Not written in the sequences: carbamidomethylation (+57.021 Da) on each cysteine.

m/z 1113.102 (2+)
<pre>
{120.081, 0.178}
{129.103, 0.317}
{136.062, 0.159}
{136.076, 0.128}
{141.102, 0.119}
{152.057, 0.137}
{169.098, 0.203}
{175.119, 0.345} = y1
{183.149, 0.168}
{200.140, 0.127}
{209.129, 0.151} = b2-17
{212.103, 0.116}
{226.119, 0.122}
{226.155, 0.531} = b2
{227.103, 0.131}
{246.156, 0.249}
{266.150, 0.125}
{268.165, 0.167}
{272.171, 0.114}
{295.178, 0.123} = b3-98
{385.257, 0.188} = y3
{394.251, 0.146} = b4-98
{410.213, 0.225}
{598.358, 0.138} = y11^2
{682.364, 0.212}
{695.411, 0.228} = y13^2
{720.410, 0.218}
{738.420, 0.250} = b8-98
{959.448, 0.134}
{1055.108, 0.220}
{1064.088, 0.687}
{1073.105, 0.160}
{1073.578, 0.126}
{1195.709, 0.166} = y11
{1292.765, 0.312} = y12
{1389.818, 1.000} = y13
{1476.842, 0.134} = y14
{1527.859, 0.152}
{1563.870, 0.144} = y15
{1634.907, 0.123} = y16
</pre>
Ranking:
#1 KPS(+79.97)VVASSPPPPITTTSIPIR | 98%
PTMs: phosphorylation on S3 | Chemical formula: C97H166N25O32P | Share of listed intensity explained: 46% | Bond coverage: 9 of 20 | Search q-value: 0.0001 | Species: Neurospora crassa

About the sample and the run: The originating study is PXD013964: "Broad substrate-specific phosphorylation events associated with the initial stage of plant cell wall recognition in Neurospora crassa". Material from Neurospora crassa was analysed. Recorded for this sample: strain: FGSC 2489; genotype: wild type; medium: Vogel's salts, pre-grown on 2% sucrose; treatment: glucomannodextrins; dose: 2 mM; time: 2 minute; extract: IMAC phosphopeptide enrichment. Protein digestion was performed with trypsin. Data acquired on Q Exactive.